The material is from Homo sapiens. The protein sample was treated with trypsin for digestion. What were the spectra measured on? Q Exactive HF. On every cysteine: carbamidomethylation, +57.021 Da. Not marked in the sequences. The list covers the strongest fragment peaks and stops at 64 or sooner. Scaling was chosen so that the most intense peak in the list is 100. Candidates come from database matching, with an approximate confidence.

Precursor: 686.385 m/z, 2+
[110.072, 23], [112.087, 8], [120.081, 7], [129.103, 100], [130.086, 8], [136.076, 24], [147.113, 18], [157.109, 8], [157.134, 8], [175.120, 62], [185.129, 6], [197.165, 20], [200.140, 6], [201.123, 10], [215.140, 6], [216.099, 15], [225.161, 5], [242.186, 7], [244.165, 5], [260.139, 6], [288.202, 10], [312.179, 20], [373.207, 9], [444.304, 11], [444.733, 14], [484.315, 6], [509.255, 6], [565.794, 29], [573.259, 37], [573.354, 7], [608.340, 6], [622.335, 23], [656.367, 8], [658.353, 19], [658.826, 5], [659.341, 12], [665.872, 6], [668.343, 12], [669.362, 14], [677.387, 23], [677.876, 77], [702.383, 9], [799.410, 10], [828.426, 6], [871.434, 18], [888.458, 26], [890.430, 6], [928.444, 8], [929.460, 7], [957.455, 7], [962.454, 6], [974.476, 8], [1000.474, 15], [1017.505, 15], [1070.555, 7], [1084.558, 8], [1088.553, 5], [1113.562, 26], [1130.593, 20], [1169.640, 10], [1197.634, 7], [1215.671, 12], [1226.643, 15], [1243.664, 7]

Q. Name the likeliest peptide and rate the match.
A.
1. KLLEGEEERLR (prob. 0.99)

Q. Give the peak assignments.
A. {"R-NH3 immonium": 112.09, "y_1-H2O": 157.11, "y_1": 175.12, "b_2-NH3": 225.16, "b_2": 242.19, "y_2": 288.20, "y_3": 444.30, "y_7^2": 444.73, "b_4": 484.32, "y_8^2": 509.26, "y_9^2": 565.79, "y_4": 573.35, "y_10^2": 622.34, "prec-H2O^2": 677.39, "prec-NH3^2": 677.88, "y_5": 702.38, "b_7": 799.41, "y_7-NH3": 871.43, "y_7": 888.46, "b_8": 928.44, "y_8-NH3": 1000.47, "y_8": 1017.51, "b_9": 1084.56, "y_9-NH3": 1113.56, "y_9": 1130.59, "b_10": 1197.63, "y_10-NH3": 1226.64, "y_10": 1243.66}

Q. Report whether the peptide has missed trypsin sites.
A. missed=2; after K1 and R9.

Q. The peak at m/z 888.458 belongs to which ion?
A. Peak at m/z 888.458, assigned y_7: the last 7 residues (GEEERLR), charge 1+.

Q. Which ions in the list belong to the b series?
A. b2, b4, b7, b8, b9 and b10.